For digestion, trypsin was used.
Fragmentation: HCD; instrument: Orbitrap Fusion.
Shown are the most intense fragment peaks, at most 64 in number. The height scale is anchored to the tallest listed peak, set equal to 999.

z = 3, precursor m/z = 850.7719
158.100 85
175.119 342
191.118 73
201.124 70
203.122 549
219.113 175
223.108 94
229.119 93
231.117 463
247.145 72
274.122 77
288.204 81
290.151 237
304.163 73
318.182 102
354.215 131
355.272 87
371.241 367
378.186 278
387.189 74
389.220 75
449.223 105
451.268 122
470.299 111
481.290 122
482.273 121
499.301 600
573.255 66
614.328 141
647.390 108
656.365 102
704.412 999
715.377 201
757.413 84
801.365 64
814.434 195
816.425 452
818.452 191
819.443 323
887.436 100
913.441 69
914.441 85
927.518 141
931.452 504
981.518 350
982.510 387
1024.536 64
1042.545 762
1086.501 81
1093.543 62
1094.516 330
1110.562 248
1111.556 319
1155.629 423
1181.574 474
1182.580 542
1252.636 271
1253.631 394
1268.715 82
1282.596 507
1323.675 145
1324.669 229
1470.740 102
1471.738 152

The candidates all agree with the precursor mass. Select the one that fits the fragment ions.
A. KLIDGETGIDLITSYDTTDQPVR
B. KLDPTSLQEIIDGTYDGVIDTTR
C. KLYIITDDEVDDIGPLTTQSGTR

A. Matched b and y fragment ions: 18 for A, 1 for B and 1 for C.

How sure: 0.99
Explained peaks: 175.12 is y1+ | 371.24 is y3+ | 499.30 is y4+ | 614.33 is y5+ | 715.38 is y6+ | 816.43 is y7+ | 931.45 is y8+ | 1094.52 is y9+ | 1282.60 is y11+ | 355.27 is b3+ | 470.30 is b4+ | 656.37 is b6+ | 757.41 is b7+ | 814.43 is b8+ | 927.52 is b9+ | 1042.55 is b10+ | 1155.63 is b11+ | 1268.72 is b12+ | 354.22 is y3-NH3+ | 481.29 is y4-H2O+ | 482.27 is y4-NH3+ | 913.44 is y8-H2O+ | 1024.54 is b10-H2O+ | 201.12 is internal ID-CO | 229.12 is internal ID | 387.19 is internal TGID
Looks chimeric with: MVFAAAEYNGPVYLR (2+, m/z 850.93): 231.12 is b2+ | 288.20 is y2+ | 378.19 is b3+ | 449.22 is b4+ | 451.27 is y3+ | 647.39 is y5+ | 704.41 is y6+ | 818.45 is y7+ | 981.52 is y8+ | 1110.56 is y9+ | 1252.64 is y11+ | 1323.68 is y12+ | 1470.74 is y13+